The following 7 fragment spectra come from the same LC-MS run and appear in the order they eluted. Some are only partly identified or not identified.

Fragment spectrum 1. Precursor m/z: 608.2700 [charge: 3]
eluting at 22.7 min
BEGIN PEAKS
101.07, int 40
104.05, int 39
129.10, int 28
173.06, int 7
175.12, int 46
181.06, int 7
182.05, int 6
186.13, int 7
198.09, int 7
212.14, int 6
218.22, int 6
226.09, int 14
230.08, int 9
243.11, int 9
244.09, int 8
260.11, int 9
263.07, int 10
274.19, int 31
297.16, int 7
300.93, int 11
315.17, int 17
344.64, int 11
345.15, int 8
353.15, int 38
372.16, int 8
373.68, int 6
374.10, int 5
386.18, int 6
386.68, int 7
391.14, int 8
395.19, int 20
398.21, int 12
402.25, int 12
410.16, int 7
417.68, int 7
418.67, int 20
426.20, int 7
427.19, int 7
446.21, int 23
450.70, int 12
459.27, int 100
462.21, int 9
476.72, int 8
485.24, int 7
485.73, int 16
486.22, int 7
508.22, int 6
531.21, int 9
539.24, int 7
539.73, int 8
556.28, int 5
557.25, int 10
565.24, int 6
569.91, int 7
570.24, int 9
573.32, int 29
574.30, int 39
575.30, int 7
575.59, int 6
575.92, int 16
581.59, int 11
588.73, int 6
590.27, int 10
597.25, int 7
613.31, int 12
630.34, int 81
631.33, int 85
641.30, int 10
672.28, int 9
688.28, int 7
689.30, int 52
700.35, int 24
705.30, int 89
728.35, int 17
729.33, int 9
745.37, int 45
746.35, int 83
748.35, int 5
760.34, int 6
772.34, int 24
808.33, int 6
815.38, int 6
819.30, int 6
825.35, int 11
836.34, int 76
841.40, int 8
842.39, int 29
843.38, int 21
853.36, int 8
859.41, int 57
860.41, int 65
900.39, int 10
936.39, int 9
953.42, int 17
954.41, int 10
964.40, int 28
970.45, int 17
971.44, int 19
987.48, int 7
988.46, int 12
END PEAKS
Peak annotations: 175.12 -> y1, 274.19 -> y2, 402.25 -> y3, 459.27 -> y4, 573.32 -> y5, 630.34 -> y6, 745.37 -> y7, 859.41 -> y8, 987.48 -> y9, 186.13 -> b2, 315.17 -> b3, 462.21 -> b4, 590.27 -> b5, 705.30 -> b6, 353.15 -> b6^2, 836.34 -> b7, 418.67 -> b7^2, 964.40 -> b8, 539.73 -> b9^2, 613.31 -> y6-NH3, 728.35 -> y7-NH3, 842.39 -> y8-NH3, 970.45 -> y9-NH3, 485.73 -> y9-NH3^2, 297.16 -> b3-H2O, 398.21 -> b4-CH4SO, 641.30 -> b6-CH4SO, 344.64 -> b6-NH3^2, 772.34 -> b7-CH4SO, 410.16 -> b7-NH3^2, 531.21 -> b9-NH3^2, 588.73 -> b10-NH3^2, 173.06 -> internal N[+0.9840]G, 230.08 -> internal NN[+0.9840], 243.11 -> internal QN, 244.09 -> internal QD, 260.11 -> internal MQ, 391.14 -> internal M[+15.9949]QD, 101.07 -> Imm-Q, 104.05 -> Imm-M
Best hit: KGEM[+15.9949]QDMQNN[+0.9840]GNGQVR
Conf.: 0.65
Other contenders: KGEM[+15.9949]QDMQNNGN[+0.9840]GQVR (0.25)
Too few site-determining ions to place the modification firmly.
Precursor neutral mass: 1821.788 Da

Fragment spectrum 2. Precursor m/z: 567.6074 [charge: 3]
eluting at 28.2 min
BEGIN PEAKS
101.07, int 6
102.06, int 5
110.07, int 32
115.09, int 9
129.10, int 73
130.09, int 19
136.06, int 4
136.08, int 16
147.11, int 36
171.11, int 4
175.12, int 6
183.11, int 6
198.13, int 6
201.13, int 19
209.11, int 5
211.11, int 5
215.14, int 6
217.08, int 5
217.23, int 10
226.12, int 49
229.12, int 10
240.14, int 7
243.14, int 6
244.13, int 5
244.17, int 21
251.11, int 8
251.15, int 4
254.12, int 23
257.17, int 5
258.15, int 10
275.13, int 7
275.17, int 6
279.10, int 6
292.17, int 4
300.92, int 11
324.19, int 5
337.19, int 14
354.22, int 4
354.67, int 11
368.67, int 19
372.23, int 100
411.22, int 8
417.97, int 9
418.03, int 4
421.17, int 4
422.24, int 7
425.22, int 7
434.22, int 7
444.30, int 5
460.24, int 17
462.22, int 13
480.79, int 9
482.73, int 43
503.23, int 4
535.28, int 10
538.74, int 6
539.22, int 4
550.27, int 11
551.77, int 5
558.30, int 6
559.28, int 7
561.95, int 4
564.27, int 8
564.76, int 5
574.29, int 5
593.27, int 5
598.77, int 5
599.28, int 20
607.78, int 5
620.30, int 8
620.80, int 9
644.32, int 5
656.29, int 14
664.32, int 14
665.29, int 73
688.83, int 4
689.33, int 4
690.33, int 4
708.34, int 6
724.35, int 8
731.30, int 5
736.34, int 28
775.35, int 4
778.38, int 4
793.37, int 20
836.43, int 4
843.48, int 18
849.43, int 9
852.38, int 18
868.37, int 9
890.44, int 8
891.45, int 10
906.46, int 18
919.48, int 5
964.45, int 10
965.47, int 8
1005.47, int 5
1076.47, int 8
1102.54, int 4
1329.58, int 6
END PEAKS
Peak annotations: 147.11 -> y1, 275.17 -> y2, 372.23 -> y3, 244.13 -> y4^2, 574.29 -> y5, 852.38 -> y7, 965.47 -> y8, 1102.54 -> y9, 551.77 -> y9^2, 620.30 -> y10^2, 688.83 -> y11^2, 724.35 -> y12^2, 254.12 -> b3, 462.22 -> b5, 599.28 -> b6, 736.34 -> b7, 368.67 -> b7^2, 849.43 -> b8, 425.22 -> b8^2, 964.45 -> b9, 482.73 -> b9^2, 564.27 -> b10^2, 607.78 -> b11^2, 1329.58 -> b12, 665.29 -> b12^2, 129.10 -> y1-H2O, 130.09 -> y1-NH3, 257.17 -> y2-H2O, 258.15 -> y2-NH3, 354.22 -> y3-H2O, 598.77 -> b11-H2O^2, 656.29 -> b12-H2O^2, 226.12 -> a3, 434.22 -> a5, 171.11 -> internal VA, 201.13 -> internal ID-CO, 209.11 -> internal AH, 229.12 -> internal ID, 251.11 -> internal YS, 251.15 -> internal HI, 275.13 -> internal HH, 279.10 -> internal DY, 101.07 -> Imm-Q, 110.07 -> Imm-H, 136.08 -> Imm-Y, 620.80 -> y10^2+i, 689.33 -> y11^2+i
Best hit: GN[-17.0265]VAHHHIDYSDPQK
Conf.: 0.70
Other contenders: none
Precursor neutral mass: 1699.800 Da

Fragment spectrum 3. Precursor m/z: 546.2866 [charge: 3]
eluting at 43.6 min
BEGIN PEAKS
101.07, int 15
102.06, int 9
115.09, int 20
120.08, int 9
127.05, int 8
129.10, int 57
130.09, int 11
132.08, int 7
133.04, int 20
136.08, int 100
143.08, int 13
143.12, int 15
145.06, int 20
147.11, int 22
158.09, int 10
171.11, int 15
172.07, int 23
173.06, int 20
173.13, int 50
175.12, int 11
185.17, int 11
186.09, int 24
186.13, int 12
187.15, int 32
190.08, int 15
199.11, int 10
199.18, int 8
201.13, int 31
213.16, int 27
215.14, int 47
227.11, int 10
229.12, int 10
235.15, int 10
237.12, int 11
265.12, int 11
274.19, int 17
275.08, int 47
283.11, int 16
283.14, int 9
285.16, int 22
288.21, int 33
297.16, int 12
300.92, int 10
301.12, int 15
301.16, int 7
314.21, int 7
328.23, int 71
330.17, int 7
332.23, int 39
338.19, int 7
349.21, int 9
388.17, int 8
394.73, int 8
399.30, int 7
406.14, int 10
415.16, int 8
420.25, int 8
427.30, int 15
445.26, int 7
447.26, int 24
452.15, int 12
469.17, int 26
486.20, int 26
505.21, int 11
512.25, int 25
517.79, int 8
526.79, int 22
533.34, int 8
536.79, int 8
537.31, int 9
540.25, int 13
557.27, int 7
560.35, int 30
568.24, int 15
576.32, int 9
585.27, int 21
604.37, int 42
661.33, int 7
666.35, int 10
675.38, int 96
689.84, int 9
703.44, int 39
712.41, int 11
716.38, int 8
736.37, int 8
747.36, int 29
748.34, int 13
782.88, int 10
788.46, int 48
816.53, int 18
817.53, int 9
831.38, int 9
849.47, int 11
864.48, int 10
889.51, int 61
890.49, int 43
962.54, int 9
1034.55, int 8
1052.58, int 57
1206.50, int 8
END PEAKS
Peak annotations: 147.11 -> y1, 332.23 -> y3, 447.26 -> y4, 560.35 -> y5, 675.38 -> y6, 338.19 -> y6^2, 788.46 -> y7, 394.73 -> y7^2, 889.51 -> y8, 445.26 -> y8^2, 1052.58 -> y9, 526.79 -> y9^2, 576.32 -> y10^2, 173.06 -> b2, 301.12 -> b3, 415.16 -> b4, 486.20 -> b5, 585.27 -> b6, 748.34 -> b7, 129.10 -> y1-H2O, 130.09 -> y1-NH3, 517.79 -> y9-H2O^2, 283.11 -> b3-H2O, 469.17 -> b5-NH3, 568.24 -> b6-NH3, 831.38 -> b8-H2O, 145.06 -> a2, 557.27 -> a6, 285.16 -> internal NAV, 301.16 -> internal DGK, 330.17 -> internal TID, 101.07 -> Imm-Q, 136.08 -> Imm-Y
Best hit: N[+0.9840]GQNAVYTIDIDGKK
Conf.: 0.90
Other contenders: none
PTMs: deamidation on N1; Intensity explained: 43%; Cleavages seen: 12 of 14; Protein match: Large ribosomal subunit protein bL25 (rplY, A0AAW9JXA6); Precursor neutral mass: 1635.838 Da; Residues whose order the peaks leave open: N1-G2, G13-K14

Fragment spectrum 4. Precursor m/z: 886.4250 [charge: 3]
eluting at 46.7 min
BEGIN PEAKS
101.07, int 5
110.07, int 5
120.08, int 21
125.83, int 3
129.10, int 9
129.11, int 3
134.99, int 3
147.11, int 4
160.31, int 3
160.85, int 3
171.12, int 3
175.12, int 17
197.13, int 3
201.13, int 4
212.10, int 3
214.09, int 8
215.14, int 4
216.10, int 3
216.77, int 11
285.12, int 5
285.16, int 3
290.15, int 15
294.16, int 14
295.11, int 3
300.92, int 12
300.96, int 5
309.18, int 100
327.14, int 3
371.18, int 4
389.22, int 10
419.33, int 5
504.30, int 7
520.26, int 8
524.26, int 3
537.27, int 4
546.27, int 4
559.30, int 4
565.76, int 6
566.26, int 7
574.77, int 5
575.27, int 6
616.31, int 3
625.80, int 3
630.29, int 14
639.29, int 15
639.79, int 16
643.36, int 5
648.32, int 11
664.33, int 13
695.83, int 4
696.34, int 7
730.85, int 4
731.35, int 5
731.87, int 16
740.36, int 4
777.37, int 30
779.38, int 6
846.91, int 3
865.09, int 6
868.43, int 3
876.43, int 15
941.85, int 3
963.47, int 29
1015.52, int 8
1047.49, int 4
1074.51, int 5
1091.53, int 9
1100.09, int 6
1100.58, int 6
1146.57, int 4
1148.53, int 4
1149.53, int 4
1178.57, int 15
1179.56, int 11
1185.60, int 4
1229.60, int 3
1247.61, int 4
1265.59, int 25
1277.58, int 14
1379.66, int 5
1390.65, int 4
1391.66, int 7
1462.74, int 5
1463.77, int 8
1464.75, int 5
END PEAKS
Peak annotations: 175.12 -> y1, 290.15 -> y2, 389.22 -> y3, 520.26 -> y4, 648.32 -> y5, 777.37 -> y6, 876.43 -> y7, 963.47 -> y8, 1091.53 -> y9, 546.27 -> y9^2, 1178.57 -> y10, 1265.59 -> y11, 294.16 -> b3, 504.30 -> b5, 664.33 -> b6, 1047.49 -> b10, 1148.53 -> b11, 574.77 -> b11^2, 1277.58 -> b12, 639.29 -> b12^2, 1390.65 -> b13, 695.83 -> b13^2, 846.91 -> b16^2, 1074.51 -> y9-NH3, 537.27 -> y9-H2O^2, 565.76 -> b11-H2O^2, 566.26 -> b11-NH3^2, 630.29 -> b12-H2O^2, 730.85 -> b14-NH3^2, 129.10 -> a2, 327.14 -> internal PND, 371.18 -> internal PIC[+57.0215], 101.07 -> Imm-Q, 110.07 -> Imm-H, 129.11 -> Imm-R, 575.27 -> b11^2+i, 639.79 -> b12^2+i, 731.35 -> b14-NH3^2+i, 1149.53 -> b11+i, 1391.66 -> b13+i
Best hit: VGHPIC[+57.0215]PNDGTEISSQSVEQMVDR isolated at M+2
Conf.: 0.99
Other contenders: none
PTMs: carbamidomethylation on C6; Intensity explained: 53%; Cleavages seen: 17 of 23; Protein match: UvrABC system protein A (uvrA, A0AAW9JU16); Precursor neutral mass: 2656.253 Da (M+2 peak); Residues whose order the peaks leave open: V1-H3, P4-I5, P7-G10

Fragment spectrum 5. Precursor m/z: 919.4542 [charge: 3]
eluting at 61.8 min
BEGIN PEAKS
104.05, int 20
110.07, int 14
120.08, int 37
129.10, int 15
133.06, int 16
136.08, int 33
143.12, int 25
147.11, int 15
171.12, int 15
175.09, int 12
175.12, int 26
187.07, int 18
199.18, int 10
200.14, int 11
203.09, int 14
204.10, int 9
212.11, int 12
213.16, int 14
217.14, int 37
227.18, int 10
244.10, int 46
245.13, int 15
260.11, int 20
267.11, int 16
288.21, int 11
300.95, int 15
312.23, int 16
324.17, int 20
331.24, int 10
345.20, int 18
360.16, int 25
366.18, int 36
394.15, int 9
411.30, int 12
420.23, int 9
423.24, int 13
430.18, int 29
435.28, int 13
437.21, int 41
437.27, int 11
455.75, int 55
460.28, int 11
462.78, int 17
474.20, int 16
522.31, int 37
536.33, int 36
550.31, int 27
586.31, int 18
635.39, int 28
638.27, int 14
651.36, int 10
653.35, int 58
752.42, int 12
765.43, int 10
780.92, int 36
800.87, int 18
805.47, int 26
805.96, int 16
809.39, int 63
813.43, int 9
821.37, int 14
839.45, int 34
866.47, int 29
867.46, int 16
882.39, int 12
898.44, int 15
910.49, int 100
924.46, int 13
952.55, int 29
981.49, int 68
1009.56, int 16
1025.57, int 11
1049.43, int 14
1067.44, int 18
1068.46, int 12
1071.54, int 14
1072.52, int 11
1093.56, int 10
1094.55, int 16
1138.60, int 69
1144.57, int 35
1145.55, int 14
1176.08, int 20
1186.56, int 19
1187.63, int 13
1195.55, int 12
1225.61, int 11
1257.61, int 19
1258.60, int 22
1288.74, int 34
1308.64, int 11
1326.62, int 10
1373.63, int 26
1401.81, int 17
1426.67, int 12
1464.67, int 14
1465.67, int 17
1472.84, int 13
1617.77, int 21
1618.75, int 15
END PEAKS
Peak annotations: 175.12 -> y1, 288.21 -> y2, 435.28 -> y3, 522.31 -> y4, 653.35 -> y5, 752.42 -> y6, 866.47 -> y7, 981.49 -> y8, 1144.57 -> y9, 1258.60 -> y10, 1373.63 -> y11, 1617.77 -> y13, 809.39 -> y13^2, 324.17 -> b3, 536.33 -> b5, 635.39 -> b6, 839.45 -> b8, 420.23 -> b8^2, 952.55 -> b9, 1009.56 -> b10, 1138.60 -> b11, 800.87 -> y13-NH3^2, 312.23 -> internal IVV, 360.16 -> internal PFD, 474.20 -> internal PFDN, 104.05 -> Imm-M, 110.07 -> Imm-H, 120.08 -> Imm-F, 136.08 -> Imm-Y
Best hit: VSHIVVM[+15.9949]GIGEPFDNYDNVMSFLR isolated at M+1
Conf.: 0.99
Other contenders: none
PTMs: oxidation on M7; Intensity explained: 39%; Cleavages seen: 18 of 23; Protein match: Probable dual-specificity RNA methyltransferase RlmN (rlmN, A0AAW9K3E4); Precursor neutral mass: 2755.341 Da (M+1 peak); Residues whose order the peaks leave open: V1-H3, I4-V5, M7-G8, P12-F13

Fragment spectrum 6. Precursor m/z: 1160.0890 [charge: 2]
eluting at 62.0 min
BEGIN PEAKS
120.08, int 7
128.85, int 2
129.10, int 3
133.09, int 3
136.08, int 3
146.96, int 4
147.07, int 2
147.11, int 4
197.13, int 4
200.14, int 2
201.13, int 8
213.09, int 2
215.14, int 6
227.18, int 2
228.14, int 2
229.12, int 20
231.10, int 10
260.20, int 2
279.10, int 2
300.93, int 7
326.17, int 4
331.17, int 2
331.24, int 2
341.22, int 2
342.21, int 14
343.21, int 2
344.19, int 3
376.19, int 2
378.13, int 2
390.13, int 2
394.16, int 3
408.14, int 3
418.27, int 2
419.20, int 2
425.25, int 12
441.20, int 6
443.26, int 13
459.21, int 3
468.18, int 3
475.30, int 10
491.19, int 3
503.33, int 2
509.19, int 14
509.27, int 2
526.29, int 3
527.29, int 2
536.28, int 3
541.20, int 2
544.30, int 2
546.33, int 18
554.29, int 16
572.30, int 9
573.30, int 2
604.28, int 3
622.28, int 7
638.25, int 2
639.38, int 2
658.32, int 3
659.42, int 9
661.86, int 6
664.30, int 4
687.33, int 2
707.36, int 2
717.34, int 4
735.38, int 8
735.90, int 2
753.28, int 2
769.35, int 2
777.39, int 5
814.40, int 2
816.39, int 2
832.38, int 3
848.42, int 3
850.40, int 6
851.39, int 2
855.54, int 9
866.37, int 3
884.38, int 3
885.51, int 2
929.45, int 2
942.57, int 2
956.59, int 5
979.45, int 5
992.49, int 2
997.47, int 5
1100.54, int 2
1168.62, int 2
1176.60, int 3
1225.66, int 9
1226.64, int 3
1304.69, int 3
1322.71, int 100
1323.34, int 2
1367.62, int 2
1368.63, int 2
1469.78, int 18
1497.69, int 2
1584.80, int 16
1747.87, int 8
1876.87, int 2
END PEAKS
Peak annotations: 147.11 -> y1, 260.20 -> y2, 331.24 -> y3, 418.27 -> y4, 475.30 -> y5, 546.33 -> y6, 659.42 -> y7, 855.54 -> y9, 956.59 -> y10, 1168.62 -> y12, 1225.66 -> y13, 1322.71 -> y14, 661.86 -> y14^2, 1469.78 -> y15, 1584.80 -> y16, 1747.87 -> y17, 229.12 -> b2, 342.21 -> b3, 443.26 -> b4, 572.30 -> b5, 850.40 -> b7, 997.47 -> b8, 129.10 -> y1-H2O, 1304.69 -> y14-H2O, 425.25 -> b4-H2O, 554.29 -> b5-H2O, 832.38 -> b7-H2O, 979.45 -> b8-H2O, 201.13 -> a2, 544.30 -> a5, 197.13 -> internal PV, 213.09 -> internal TE-H2O, 215.14 -> internal LT, 227.18 -> internal LL, 231.10 -> internal TE, 279.10 -> internal YD, 326.17 -> internal LTE-H2O, 341.22 -> internal VIAG, 344.19 -> internal LTE, 390.13 -> internal EYD-H2O, 394.16 -> internal TEY, 408.14 -> internal EYD, 468.18 -> internal PGD[-18.0106]DT, 509.19 -> internal TEYD, 120.08 -> Imm-F, 136.08 -> Imm-Y
Best hit: DLLTEYDFPGD[-18.0106]DTPVIAGSALK
Conf.: 0.45
Other contenders: DLLTEYDFPGDD[-18.0106]TPVIAGSALK (0.40)
Too few site-determining ions to place the modification firmly.
Precursor neutral mass: 2318.163 Da

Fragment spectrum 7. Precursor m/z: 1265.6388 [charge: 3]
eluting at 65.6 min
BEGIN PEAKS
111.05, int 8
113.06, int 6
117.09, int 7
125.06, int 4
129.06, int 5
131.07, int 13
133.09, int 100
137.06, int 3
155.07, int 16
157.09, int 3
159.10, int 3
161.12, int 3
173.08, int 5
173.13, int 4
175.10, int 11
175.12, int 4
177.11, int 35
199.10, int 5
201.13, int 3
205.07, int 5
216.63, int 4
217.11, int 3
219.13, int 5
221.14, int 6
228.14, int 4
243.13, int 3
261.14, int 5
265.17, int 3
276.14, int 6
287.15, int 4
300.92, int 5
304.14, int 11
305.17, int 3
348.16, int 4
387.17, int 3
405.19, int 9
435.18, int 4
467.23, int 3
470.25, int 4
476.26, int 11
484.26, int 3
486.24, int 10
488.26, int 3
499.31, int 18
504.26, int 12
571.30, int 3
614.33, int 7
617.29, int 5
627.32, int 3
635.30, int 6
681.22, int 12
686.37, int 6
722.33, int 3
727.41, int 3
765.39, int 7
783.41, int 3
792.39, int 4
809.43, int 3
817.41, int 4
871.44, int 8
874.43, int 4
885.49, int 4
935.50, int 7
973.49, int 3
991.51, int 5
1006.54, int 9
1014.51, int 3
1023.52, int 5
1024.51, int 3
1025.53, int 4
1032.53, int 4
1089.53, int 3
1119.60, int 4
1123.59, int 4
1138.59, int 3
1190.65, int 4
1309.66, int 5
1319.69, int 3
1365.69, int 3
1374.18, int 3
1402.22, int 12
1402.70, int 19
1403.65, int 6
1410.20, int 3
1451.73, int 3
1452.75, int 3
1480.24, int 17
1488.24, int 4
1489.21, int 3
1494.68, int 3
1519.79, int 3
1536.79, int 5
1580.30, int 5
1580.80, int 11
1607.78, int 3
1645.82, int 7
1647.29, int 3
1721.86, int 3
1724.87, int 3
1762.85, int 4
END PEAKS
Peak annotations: 765.39 -> y6, 935.50 -> y8, 1006.54 -> y9, 1119.60 -> y10, 1190.65 -> y11, 1319.69 -> y12, 1519.79 -> y14, 1762.85 -> y17, 1138.59 -> y22^2, 1309.66 -> y26^2, 1402.22 -> y28^2, 1451.73 -> y29^2, 1480.24 -> y30^2, 1536.79 -> y31^2, 1580.30 -> y32^2, 1645.82 -> y33^2, 201.13 -> b2, 348.16 -> b3, 405.19 -> b4, 504.26 -> b5, 635.30 -> b6, 722.33 -> b7, 991.51 -> b10, 387.17 -> b4-H2O, 486.24 -> b5-H2O, 571.30 -> b6-CH4SO, 617.29 -> b6-H2O, 817.41 -> b8-H2O, 874.43 -> b9-H2O, 973.49 -> b10-H2O, 173.13 -> a2, 476.26 -> a5, 304.14 -> internal M[+15.9949]GV, 435.18 -> internal M[+15.9949]GVM, 1580.80 -> y32^2+i
Best hit: SIM[+15.9949]GVMSLGVGQGADVVITAEGADEAEAIAGIEETMKK isolated at M+1
Conf.: 0.99
Other contenders: none
PTMs: oxidation on M3; Intensity explained: 32%; Cleavages seen: 19 of 37; Protein match: Phosphocarrier protein HPr (RAK27_07445, A0AAW9JPW0); Precursor neutral mass: 3793.895 Da (M+1 peak); Residues whose order the peaks leave open: S1-I2, G11-Q12, G13-V16, V17-E21, G22-D24, E25-A26, G31-I32, E33-K38

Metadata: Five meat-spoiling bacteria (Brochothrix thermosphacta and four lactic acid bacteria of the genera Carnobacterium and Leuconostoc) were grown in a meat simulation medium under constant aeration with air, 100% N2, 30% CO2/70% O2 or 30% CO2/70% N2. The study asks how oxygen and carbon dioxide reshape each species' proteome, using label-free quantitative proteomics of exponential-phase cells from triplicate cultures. Sample details: material: bacterial cells; medium: meat simulation medium; time: exponential growth phase. The protein sample was treated with trypsin for digestion. The spectra come from Q Exactive HF-X, and fragmentation was by HCD.